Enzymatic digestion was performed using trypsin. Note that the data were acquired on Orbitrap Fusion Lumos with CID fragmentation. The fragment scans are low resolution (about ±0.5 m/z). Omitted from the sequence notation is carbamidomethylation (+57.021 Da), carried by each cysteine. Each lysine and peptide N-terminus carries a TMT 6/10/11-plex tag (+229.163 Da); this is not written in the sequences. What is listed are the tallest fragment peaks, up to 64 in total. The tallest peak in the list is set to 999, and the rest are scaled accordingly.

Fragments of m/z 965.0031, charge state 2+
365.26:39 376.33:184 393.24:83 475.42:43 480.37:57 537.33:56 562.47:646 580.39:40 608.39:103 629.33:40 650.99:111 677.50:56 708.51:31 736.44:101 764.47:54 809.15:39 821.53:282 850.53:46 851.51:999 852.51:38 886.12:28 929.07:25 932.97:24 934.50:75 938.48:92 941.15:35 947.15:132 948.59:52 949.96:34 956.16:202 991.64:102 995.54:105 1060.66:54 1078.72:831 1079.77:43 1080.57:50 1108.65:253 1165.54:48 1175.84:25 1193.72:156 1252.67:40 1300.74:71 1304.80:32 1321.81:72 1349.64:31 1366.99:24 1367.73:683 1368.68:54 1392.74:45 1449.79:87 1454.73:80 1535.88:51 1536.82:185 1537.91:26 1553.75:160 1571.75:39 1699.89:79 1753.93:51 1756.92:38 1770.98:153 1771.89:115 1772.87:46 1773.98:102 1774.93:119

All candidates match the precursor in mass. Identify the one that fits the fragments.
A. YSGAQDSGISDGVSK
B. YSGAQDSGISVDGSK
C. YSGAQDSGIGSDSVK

C
Compare the matched b and y ions: 22 for A, 20 for B and 28 for C.

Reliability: 0.99
Matched peaks:
376.33 → y1+ +K
475.42 → y2+ +V
562.47 → y3+ +S
677.50 → y4+ +D
764.47 → y5+ +S
821.53 → y6+ +G
934.50 → y7+ +I
991.64 → y8+ +G
1078.72 → y9+ +S
1193.72 → y10+ +D
1321.81 → y11+ +Q
1392.74 → y12+ +A
1449.79 → y13+ +G
1536.82 → y14+ +S
393.24 → b1+ +Y
480.37 → b2+ +S
537.33 → b3+ +G
608.39 → b4+ +A
736.44 → b5+ +Q
851.51 → b6+ +D
938.48 → b7+ +S
995.54 → b8+ +G
1108.65 → b9+ +I
1165.54 → b10+ +G
1252.67 → b11+ +S
1367.73 → b12+ +D
1454.73 → b13+ +S
1553.75 → b14+ +V
1060.66 → y9-H2O+
1304.80 → y11-NH3+
1349.64 → b12-H2O+
1535.88 → b14-H2O+
365.26 → a1+
580.39 → a4+
708.51 → a5+
1080.57 → a9+
956.16 → precursor-H2O++
852.51 → b6+ isotope
1079.77 → y9+ isotope
1368.68 → b12+ isotope
1537.91 → y14+ isotope